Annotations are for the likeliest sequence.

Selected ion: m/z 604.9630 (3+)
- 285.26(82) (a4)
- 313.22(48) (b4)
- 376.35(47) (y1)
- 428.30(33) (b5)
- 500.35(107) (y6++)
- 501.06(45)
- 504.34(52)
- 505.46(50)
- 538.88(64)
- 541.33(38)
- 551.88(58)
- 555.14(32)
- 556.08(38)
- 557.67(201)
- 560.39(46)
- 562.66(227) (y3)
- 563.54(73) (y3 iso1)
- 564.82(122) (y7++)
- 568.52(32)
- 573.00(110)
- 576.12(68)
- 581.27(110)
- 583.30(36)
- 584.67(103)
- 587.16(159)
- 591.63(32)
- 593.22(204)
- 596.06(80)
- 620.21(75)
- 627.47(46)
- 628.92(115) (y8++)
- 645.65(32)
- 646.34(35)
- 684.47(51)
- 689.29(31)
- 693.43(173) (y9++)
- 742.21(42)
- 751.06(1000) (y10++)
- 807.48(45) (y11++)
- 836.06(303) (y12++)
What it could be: {"AAGIDEQENWHEGK(+229.16)": "firm"}
Molecular formula: C75[13C]4H118N21[15N]O27
Monoisotopic mass: 1811.8641 Da
Mass error: +1.7 ppm
Intensity explained: 56%
Bond coverage: 9 of 13
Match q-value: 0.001
Protein's organism: Homo sapiens
Observed mass: 1811.867 Da
Order not shown by the fragments: N9-H11, E12-G13

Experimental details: Species sampled: Homo sapiens. Recorded for this sample: run type: fraction series; strain: Jurkat; material: cells; health: T-cell acute lymphoblastic leukemia cell line; time: 4 hours; tmt channels: vehicle (DMSO) x3, ALV1 1 µM, ALV2 1 µM; fraction: 21. Digestion: trypsin. Run on Orbitrap Fusion Lumos, fragmented with CID. MS2 resolution: low (0.5 m/z tolerance).